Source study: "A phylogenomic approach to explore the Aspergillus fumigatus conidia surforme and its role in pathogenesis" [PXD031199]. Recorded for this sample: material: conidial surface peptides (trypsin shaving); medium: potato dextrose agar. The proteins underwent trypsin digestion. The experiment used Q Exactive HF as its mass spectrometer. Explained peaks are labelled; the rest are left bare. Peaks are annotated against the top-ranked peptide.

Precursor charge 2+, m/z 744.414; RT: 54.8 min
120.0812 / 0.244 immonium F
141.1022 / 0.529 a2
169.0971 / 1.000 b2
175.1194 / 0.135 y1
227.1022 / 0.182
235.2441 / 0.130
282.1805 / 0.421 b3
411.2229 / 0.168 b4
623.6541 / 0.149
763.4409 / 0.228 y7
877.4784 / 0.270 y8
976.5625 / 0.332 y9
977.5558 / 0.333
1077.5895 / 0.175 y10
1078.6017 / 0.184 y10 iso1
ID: PALETVNGGFLITR (0.99)
Modifications: none | Calculated mass: 1486.8144 Da | Neutral mass: 1486.813 Da